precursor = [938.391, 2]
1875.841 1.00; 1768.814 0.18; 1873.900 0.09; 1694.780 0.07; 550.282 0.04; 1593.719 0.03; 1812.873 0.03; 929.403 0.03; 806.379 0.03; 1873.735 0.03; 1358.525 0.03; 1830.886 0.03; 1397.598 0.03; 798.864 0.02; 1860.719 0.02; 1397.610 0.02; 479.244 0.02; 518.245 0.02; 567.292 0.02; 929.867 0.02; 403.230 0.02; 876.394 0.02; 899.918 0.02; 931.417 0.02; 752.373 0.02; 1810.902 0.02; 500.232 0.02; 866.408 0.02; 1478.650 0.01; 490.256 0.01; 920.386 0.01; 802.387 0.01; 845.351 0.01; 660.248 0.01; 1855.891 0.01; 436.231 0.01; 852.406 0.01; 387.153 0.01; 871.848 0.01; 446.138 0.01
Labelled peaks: {"403.230": "y3 +QQK", "752.373": "y5 +WY", "866.408": "y6 +N", "1358.525": "y10", "518.245": "b5", "387.153": "b4-H2O", "500.232": "b5-H2O", "929.867": "prec-NH3++"}
Candidate: TSTDIDDDM(ox)NWYQQK (confidence 90%)
Calculated mass: 1874.7629 Da; Cleavages seen: 4 of 14; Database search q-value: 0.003; Measured neutral mass: 1874.767 Da

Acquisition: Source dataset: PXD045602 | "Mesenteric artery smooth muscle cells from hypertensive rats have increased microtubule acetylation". The sample derives from Rattus norvegicus. The sample: material: mesenteric artery; extract: anti-acetylated tubulin immunoprecipitation, trypsin and Glu-C digest. Digestion of the proteins employed trypsin. The mass spectrometer was timsTOF Pro. Fragment peaks have been charge-reduced to 1+ wherever their charge could be determined.